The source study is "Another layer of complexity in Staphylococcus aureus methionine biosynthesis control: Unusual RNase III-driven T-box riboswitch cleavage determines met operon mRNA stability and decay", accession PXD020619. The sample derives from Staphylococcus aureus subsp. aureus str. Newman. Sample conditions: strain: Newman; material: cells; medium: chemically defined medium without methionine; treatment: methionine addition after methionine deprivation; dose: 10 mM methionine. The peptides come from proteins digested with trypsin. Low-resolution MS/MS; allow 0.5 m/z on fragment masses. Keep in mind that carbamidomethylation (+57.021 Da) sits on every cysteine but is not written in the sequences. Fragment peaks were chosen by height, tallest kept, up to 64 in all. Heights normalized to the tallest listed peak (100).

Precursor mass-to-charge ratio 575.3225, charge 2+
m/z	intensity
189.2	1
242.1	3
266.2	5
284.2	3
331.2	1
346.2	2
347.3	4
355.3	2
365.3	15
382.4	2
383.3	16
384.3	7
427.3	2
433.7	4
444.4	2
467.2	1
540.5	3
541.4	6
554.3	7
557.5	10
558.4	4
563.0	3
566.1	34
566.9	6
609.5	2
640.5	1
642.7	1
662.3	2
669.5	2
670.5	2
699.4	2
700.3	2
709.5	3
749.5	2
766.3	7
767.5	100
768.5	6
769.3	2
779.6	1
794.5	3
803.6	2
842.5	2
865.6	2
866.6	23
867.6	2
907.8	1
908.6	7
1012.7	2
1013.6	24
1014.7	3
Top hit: K(+8)FVPEGIEGR(+10) (0.99)
PTMs: a heavy SILAC label on K1 and a heavy SILAC label on R10 | Calculated monoisotopic mass: 1148.6309 Da | Matched intensity: 73% | Backbone bonds with an ion: 6 of 9 | Neutral mass: 1148.630 Da | Order not shown by the fragments: G6-E8, G9-R10
Fragment ions: 767.5 (y7), 566.1 (parent-H2O(2+)), 1013.6 (y9), 866.6 (y8), 383.3 (b3), 365.3 (b3-H2O), 908.6 (b8), 768.5 (y7 iso1), 541.4 (y5), 266.2 (b2-H2O), 242.1 (y2), 284.2 (b2), 1014.7 (y9 iso1), 670.5 (y6), 355.3 (a3), 867.6 (y8 iso1), 609.5 (b5)